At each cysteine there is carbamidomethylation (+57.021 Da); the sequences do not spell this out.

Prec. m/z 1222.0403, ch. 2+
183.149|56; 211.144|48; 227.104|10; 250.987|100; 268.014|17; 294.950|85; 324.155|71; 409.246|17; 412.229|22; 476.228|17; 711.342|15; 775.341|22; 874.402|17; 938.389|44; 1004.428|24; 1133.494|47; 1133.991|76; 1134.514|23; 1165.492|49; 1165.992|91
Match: LPPEPGLSDSYSFDYPSDM(ox)GPR
Probability: 60%
Explained peaks:
- y21++ isotope, 1165.992
- y21-CH4SO++ isotope, 1133.991
- PPE internal, 324.155
- a2, 183.149
- y21++, 1165.492
- b2, 211.144
- y21-CH4SO++, 1133.494
- y4-CH4SO, 412.229
- y7, 775.341
- y4, 476.228
- y8-CH4SO, 874.402
- y7-CH4SO, 711.342

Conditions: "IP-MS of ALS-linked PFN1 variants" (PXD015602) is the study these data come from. Organism: Homo sapiens. Enzyme used for proteolysis: trypsin. These are HCD spectra acquired on Q Exactive.